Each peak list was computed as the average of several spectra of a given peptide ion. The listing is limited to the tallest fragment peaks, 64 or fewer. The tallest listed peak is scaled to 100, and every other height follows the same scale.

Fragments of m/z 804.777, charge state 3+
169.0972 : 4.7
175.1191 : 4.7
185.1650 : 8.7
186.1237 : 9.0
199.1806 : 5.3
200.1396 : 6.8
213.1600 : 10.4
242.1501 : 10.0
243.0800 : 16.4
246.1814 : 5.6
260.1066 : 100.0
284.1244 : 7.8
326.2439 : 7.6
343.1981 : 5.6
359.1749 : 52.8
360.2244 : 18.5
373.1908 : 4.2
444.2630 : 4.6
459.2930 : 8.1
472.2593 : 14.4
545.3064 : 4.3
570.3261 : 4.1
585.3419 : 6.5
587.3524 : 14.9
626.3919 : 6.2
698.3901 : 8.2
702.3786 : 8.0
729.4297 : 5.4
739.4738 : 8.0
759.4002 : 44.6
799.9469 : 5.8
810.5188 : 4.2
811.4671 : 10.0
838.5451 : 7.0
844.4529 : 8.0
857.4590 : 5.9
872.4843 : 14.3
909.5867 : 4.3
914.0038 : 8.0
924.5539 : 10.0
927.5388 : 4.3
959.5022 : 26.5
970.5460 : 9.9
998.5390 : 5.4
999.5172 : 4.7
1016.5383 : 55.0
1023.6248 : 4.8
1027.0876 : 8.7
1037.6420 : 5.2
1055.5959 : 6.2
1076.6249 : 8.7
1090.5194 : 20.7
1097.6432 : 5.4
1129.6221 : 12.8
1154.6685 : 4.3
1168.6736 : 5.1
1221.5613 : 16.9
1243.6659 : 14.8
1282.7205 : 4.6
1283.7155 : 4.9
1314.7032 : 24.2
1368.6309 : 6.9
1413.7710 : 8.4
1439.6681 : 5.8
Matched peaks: 246.1814 = y2 +VK, 360.2244 = y3 +N, 459.2930 = y4 +V, 587.3524 = y5 +Q, 702.3786 = y6 +D, 759.4002 = y7 +G, 872.4843 = y8 +L, 1016.5383 = y10 +GS, 1129.6221 = y11 +L, 1243.6659 = y12 +N, 1314.7032 = y13 +A, 1413.7710 = y14 +V, 260.1066 = b2 +MQ, 359.1749 = b3 +V, 472.2593 = b4 +I, 585.3419 = b5 +L, 1283.7155 = b11, 343.1981 = y3-NH3, 570.3261 = y5-NH3, 698.3901 = y14-H2O 2+, 243.0800 = b2-NH3, 444.2630 = a4, 185.1650 = internal VI-CO, 213.1600 = internal VI, 326.2439 = internal VIL
Ranking:
  MQVILLDK(+58.01)VANLGSLGDQVNVK	0.99
Modifications: carboxymethylation on K8 | Calculated mass: 2411.3094 Da | Intensity explained: 62% | Source protein: Large ribosomal subunit protein bL9 (rplI, P0A7R1) | Residues: 1-22 | Organism: Escherichia coli | Stretches of unproven order: M1-Q2, L6-K8, G13-S14, V21-K22

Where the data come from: The material is from Escherichia coli. The experiment used HCD for fragmentation.